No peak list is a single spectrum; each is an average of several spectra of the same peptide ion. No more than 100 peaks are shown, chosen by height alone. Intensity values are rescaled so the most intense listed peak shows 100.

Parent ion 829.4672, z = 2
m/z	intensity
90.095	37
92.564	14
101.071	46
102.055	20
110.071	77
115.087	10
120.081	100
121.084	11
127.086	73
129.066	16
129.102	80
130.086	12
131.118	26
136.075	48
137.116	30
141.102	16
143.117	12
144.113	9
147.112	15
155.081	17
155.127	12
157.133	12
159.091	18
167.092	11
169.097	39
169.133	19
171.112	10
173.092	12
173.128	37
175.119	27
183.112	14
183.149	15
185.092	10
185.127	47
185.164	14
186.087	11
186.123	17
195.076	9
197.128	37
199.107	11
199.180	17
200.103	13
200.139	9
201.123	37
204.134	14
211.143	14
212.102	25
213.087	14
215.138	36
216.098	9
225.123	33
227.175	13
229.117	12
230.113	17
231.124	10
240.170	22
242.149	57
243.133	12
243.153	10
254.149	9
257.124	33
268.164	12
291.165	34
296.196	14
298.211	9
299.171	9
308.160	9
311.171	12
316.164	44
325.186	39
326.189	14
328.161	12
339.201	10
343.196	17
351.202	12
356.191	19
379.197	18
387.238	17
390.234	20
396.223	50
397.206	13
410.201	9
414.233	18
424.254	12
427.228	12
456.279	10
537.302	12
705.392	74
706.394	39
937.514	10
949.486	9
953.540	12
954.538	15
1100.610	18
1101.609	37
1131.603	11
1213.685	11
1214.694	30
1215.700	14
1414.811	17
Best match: EIK[+43.0058]IAAANVPAFVSGK
Certainty: 99%
Modifications: carbamylation on K3; Chemical formula: C75H124N20O22; From protein: DNA-binding protein HU-alpha (hupA, P0ACF0); Protein positions: 68-83; Protein's organism: Escherichia coli
What each peak is: 120.08 = F immonium; 129.10 = y1-H2O; 705.39 = y7; 396.22 = b3-H2O; 316.16 = internal-PAF; 706.39 = y7 iso1; 215.14 = a2; 291.17 = y3; 257.12 = internal-AAN; 225.12 = b2-H2O; 390.23 = y4; 102.06 = a1; 356.19 = internal-AANV; 414.23 = b3; 186.12 = y2-H2O; 147.11 = y1; 204.13 = y2; 397.21 = b3-NH3; 268.16 = internal-VPA; 311.17 = internal-NVP; 243.13 = b2; 130.09 = y1-NH3; 953.54 = b9; 537.30 = y5; 328.16 = internal-AAAN; 1131.60 = y12; 121.08 = F immonium iso1

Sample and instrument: Biological source: Escherichia coli. Frag. method: HCD.